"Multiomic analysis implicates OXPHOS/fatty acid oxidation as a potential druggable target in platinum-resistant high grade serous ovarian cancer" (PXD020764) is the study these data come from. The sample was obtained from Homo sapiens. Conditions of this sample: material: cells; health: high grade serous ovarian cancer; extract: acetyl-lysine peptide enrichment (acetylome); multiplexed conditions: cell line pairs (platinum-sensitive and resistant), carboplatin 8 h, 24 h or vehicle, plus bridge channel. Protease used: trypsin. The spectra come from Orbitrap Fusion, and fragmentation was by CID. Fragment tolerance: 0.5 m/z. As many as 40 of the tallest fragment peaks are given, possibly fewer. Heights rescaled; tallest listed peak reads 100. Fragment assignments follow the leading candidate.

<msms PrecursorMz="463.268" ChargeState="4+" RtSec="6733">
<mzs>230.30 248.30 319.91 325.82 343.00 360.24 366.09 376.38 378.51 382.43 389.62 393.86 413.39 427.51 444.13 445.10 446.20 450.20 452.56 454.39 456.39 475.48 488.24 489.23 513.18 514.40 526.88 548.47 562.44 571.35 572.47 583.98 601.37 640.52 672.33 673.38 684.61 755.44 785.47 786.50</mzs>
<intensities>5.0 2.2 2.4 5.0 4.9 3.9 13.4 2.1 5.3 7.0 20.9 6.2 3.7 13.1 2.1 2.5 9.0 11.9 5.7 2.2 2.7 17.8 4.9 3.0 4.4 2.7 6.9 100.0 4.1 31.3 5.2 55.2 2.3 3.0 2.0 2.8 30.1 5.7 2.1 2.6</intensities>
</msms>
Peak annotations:
m/z 343.00: b1+
m/z 583.98: b3+
Hits:
1. (tmt)-LK(ac)AQLNELVNSHGR 45%
2. another sequence or form 55%